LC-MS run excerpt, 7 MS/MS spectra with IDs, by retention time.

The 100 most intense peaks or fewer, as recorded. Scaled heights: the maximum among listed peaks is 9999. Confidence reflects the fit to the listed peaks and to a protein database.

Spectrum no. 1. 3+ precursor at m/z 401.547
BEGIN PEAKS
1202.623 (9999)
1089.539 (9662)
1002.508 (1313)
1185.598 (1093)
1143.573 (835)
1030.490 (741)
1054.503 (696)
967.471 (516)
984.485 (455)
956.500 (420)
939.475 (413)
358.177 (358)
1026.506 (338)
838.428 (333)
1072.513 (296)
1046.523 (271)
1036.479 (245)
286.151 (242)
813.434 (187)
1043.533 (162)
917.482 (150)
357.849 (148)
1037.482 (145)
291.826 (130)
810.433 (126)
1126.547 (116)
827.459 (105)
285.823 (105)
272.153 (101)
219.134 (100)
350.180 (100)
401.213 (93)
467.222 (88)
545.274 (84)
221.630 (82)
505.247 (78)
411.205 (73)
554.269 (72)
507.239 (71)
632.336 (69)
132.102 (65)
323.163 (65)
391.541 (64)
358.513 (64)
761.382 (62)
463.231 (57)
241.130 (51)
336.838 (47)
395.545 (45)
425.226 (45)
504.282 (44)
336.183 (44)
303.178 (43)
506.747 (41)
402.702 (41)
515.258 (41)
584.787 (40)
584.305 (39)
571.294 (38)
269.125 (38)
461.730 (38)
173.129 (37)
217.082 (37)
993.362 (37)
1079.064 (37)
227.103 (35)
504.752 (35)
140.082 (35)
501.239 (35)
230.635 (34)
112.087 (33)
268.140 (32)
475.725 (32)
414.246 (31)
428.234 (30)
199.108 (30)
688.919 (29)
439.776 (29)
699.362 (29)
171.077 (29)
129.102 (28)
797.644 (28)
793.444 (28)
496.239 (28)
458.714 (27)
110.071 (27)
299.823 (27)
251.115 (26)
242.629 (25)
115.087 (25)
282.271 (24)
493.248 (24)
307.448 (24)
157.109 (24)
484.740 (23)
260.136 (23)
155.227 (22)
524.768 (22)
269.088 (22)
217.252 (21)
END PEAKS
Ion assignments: imm. R-NH3 at 112.087 | y1 at 132.102 | y2 at 219.134 | b3++ at 221.630 | b2-H2O at 268.140 | b2-NH3 at 269.125 | b2 at 286.151 | b5++ at 350.180 | precursor-H2O+++ at 395.545 | b3-NH3 at 425.226 | b6++ at 428.234 | y4 at 504.282 | b4-NH3 at 554.269 | b4 at 571.294 | y5 at 632.336 | y6 at 761.382 | b6-NH3 at 838.428 | y7 at 917.482 | b7-NH3 at 967.471 | y8 at 1046.523 | b8-NH3 at 1054.503 | precursor at 1202.623
Suggested sequence: REREQRESL
Reliability: high, 90%

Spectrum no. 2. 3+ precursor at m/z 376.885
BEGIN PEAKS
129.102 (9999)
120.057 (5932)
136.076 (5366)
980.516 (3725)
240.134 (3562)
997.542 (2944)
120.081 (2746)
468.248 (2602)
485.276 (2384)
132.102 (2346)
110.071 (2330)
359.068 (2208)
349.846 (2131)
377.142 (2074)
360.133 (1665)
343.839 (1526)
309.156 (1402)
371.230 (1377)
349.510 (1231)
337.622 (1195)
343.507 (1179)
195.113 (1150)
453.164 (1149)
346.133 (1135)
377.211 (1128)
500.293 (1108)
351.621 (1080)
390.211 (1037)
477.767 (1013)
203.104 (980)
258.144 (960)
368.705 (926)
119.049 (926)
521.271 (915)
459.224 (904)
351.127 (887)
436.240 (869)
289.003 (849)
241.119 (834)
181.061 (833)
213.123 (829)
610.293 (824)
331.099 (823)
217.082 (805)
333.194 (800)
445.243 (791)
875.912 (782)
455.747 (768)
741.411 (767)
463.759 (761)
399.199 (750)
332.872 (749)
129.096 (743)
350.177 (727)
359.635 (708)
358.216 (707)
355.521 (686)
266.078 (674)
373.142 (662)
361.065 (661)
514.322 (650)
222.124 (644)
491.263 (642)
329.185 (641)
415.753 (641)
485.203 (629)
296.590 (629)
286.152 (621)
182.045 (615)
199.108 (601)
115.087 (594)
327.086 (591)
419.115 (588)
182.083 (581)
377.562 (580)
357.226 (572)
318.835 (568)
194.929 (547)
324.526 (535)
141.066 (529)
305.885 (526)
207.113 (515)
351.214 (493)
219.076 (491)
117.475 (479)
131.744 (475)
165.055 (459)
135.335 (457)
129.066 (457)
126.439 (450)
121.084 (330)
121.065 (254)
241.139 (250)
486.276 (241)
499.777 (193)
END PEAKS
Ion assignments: b2-NH3++ at 121.065 | y1 at 132.102 | b2-H2O at 240.134 | b2-NH3 at 241.119 | b2-H2O iso1 at 241.139 | b2 at 258.144 | b3 at 371.230 | y4 at 445.243 | b8++ at 463.759 | b4-NH3 at 468.248 | b4 at 485.276 | b4 iso1 at 486.276 | b9-NH3 at 980.516 | b9 at 997.542
Suggested sequence: KEINKAQNAI
Reliability: very high, 99%

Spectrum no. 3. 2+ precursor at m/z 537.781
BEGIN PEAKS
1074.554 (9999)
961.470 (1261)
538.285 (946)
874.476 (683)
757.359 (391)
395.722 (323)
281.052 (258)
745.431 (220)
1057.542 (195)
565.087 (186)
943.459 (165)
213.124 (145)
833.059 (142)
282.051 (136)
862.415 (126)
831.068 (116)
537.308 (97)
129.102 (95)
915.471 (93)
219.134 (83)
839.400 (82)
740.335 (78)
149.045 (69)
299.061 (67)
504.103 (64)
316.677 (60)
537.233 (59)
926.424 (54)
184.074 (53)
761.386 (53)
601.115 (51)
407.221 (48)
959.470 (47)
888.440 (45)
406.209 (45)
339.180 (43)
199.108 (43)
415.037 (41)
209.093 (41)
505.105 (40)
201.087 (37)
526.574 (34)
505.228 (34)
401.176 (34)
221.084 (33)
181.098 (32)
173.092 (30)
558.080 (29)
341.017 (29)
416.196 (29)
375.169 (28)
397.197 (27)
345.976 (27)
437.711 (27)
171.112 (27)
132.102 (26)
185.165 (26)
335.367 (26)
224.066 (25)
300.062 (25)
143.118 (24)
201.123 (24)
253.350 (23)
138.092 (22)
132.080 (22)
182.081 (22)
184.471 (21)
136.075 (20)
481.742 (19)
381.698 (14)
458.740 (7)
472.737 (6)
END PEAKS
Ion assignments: y1 at 132.102 | a2 at 173.092 | b2 at 201.087 | y2-H2O at 201.123 | y2 at 219.134 | b6-NH3 at 740.335 | y6 at 745.431 | b6 at 757.359 | b7-NH3 at 839.400 | y7 at 874.476 | b8-NH3 at 926.424 | b8 at 943.459 | precursor at 1074.554
Suggested sequence: AEERRDVSL
Reliability: high, 90%

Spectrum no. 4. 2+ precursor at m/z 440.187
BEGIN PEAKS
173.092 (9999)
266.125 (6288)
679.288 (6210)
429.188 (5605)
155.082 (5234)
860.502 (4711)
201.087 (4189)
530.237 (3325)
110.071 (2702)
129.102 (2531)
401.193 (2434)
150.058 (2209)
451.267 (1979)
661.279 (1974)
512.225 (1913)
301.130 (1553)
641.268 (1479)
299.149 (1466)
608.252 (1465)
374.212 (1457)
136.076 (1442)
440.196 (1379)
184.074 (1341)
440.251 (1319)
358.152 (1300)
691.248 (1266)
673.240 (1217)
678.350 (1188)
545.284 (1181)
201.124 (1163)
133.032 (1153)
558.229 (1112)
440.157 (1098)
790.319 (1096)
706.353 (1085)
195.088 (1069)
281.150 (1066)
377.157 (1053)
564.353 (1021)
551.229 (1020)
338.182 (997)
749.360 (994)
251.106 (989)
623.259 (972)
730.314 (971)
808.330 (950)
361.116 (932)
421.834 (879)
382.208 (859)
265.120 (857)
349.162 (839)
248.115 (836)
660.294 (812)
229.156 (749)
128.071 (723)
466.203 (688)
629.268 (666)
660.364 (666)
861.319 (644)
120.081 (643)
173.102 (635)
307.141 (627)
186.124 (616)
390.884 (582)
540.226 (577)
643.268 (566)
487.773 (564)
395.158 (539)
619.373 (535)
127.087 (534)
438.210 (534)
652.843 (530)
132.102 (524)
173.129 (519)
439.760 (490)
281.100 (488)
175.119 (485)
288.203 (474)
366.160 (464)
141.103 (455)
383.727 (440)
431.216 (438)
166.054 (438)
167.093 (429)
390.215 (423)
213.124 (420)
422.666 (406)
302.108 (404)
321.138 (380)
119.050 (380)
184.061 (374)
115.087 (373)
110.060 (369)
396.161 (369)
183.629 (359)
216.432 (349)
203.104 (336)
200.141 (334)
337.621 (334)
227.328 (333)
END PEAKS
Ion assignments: imm. H at 110.071 | imm. Y at 136.076 | y1 at 150.058 | a2 at 173.092 | b2 at 201.087 | y2 at 251.106 | int(AGH) at 266.125 | int(GHY) at 358.152 | y3-H2O at 396.161 | int(AGHY) at 429.188 | a5 at 438.210 | b5 at 466.203 | y4 at 551.229 | y5 at 608.252 | b6 at 629.268 | y6-H2O at 661.279 | y6 at 679.288 | b7 at 730.314 | y7-H2O at 790.319 | y7 at 808.330
Suggested sequence: AEAGHYTM
Reliability: very high, 99%

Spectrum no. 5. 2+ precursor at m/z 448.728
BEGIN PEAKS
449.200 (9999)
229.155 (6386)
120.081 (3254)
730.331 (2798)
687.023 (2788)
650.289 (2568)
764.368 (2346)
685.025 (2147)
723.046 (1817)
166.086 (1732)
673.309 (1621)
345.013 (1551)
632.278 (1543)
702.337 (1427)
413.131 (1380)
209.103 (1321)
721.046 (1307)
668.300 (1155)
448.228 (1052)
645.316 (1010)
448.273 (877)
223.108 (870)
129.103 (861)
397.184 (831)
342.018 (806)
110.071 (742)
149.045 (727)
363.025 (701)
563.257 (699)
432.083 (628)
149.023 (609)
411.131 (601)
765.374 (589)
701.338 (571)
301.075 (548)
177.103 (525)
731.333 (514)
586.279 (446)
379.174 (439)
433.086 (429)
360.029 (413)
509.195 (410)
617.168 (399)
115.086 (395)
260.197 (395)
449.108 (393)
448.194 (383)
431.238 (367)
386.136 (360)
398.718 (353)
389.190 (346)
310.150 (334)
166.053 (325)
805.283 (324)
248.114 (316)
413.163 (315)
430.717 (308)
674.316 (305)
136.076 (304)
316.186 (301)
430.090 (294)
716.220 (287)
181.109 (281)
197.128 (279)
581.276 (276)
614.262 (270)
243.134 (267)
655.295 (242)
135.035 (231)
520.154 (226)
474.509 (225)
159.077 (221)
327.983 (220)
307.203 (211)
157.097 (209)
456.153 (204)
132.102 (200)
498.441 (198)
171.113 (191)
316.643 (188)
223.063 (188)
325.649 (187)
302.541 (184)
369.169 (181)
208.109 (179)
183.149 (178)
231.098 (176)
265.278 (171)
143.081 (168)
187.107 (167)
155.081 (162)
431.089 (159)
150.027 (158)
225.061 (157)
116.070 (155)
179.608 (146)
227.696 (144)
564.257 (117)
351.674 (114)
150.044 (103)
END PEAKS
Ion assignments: imm. H at 110.071 | y1 at 132.102 | a2 at 181.109 | b2 at 209.103 | y2 at 229.155 | b3 at 310.150 | y3 at 316.186 | b7-H2O++ at 325.649 | b4-H2O at 379.174 | b4 at 397.184 | b6-H2O at 563.257 | b6-H2O iso1 at 564.257 | b7-H2O at 650.289 | b7 at 668.300
Suggested sequence: HATSPSSPL
Reliability: very high, 99%

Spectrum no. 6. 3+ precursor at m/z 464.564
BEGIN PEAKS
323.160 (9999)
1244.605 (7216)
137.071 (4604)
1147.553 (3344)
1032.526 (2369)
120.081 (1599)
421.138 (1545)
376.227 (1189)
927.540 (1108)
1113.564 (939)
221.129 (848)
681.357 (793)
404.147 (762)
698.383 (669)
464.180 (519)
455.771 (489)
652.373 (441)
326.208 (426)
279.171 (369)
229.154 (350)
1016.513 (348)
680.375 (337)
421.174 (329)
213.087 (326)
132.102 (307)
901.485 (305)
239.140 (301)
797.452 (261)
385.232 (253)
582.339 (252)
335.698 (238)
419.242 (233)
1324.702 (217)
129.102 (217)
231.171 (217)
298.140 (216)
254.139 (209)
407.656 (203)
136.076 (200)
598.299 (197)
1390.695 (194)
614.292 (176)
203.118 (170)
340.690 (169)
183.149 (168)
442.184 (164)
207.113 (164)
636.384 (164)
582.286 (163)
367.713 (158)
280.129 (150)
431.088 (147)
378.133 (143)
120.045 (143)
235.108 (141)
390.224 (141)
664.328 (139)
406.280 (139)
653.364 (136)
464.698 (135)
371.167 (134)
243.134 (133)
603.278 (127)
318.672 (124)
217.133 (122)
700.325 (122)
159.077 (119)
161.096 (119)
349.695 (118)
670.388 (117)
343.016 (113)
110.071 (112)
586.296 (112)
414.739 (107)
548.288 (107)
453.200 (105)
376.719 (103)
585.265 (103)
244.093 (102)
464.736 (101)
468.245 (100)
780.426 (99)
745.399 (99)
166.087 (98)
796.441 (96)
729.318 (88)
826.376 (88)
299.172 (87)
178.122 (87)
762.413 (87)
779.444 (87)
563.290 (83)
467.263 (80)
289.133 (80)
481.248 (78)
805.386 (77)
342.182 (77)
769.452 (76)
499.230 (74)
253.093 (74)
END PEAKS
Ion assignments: imm. F at 120.081 | a2 at 217.133 | y2-NH3 at 289.133 | y3 at 419.242 | y7++ at 481.248 | y4 at 548.288 | y10-NH3++ at 614.292 | y6 at 805.386 | y8 at 1032.526 | y9 at 1147.553 | y10 at 1244.605
Suggested sequence: FPDAREQEIRM
Reliability: very high, 98%

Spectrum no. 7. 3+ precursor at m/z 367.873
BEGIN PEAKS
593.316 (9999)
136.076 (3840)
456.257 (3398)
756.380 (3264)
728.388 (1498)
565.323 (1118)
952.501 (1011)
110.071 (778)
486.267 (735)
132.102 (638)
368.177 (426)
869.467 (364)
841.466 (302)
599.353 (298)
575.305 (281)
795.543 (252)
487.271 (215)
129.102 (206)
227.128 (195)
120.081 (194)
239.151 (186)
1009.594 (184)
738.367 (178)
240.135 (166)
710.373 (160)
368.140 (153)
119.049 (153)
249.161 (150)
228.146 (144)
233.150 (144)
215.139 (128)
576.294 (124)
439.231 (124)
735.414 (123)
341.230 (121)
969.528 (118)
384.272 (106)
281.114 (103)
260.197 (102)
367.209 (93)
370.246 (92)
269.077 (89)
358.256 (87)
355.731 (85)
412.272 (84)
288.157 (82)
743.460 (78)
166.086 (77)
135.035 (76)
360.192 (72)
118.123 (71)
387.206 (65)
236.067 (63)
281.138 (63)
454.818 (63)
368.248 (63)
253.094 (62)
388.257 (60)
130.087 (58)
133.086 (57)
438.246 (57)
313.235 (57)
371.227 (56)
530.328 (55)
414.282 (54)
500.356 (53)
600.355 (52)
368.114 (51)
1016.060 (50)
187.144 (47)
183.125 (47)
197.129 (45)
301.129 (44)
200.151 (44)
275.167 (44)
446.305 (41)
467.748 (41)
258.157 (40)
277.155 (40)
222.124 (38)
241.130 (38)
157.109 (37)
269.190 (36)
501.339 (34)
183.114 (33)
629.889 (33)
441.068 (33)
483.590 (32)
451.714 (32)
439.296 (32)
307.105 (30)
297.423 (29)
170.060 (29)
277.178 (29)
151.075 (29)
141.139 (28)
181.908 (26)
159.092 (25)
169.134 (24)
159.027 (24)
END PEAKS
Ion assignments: imm. H at 110.071 | y1 at 132.102 | imm. Y at 136.076 | a2 at 200.151 | y2-H2O at 215.139 | b2 at 228.146 | y2 at 233.150 | int(YL-CO) at 249.161 | int(DH) at 253.094 | int(YL) at 277.155 | b5-H2O++ at 288.157 | int(HY) at 301.129 | a3 at 313.235 | b3 at 341.230 | b4-H2O at 438.246 | b4-NH3 at 439.231 | b4 at 456.257 | a5 at 565.323 | b5-H2O at 575.305 | b5-NH3 at 576.294 | b5 at 593.316 | a6 at 728.388 | b6-H2O at 738.367 | b6 at 756.380 | a7 at 841.466 | b7 at 869.467 | b8-H2O at 952.501
Suggested sequence: RALDHYLTL
Reliability: very high, 99%

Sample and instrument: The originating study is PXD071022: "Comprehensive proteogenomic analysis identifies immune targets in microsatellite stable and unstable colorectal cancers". The sample was sourced from Homo sapiens. Sample conditions: material: primary tumor tissue (large intestine); clinical group: colorectal adenocarcinoma; extract: HLA class I peptides (W6/32 immunoprecipitation). The peptides under study were measured in the absence of a protease digestion step. Instrument of acquisition: Orbitrap Ascend.